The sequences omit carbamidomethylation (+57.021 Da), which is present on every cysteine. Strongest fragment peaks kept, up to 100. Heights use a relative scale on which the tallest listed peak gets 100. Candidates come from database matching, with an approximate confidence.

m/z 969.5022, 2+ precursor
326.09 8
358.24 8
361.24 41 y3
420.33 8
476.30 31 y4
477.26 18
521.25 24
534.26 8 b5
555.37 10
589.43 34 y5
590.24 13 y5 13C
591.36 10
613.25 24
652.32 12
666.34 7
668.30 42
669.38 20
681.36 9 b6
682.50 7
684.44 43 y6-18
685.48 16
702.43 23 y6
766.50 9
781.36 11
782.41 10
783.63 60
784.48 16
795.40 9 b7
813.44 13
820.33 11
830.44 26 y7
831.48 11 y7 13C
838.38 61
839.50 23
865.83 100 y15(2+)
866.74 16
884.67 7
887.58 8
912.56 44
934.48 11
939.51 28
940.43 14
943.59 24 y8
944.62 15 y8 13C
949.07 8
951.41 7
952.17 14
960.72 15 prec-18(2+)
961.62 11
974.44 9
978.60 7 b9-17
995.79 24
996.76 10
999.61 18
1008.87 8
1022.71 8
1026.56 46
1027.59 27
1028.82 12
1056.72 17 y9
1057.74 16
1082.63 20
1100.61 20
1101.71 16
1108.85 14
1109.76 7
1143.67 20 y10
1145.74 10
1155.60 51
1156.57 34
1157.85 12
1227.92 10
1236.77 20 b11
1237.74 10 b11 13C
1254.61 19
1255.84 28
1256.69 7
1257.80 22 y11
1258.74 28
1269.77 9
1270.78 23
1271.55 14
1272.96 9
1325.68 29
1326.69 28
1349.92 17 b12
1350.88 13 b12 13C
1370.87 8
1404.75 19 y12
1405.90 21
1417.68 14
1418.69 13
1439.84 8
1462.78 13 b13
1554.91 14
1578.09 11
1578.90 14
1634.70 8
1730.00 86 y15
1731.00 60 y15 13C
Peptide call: AHPDIFNSLLQILDEGR
Confidence: 90%
Not ruled out: none found
Error: -5.6 ppm; Matched intensity: 36%; Bond coverage: 11 of 16; Measured neutral mass: 1936.990 Da; Residues the ladder does not order: A1-H2, P3-I5, E15-R17

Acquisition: Sample source (organism): Cutibacterium granulosum DSM 20700. The digesting enzyme was trypsin. The peptide ions were fragmented by CID; the mass spectrometer was Orbitrap Fusion Lumos. MS2 resolution: low (0.5 m/z tolerance).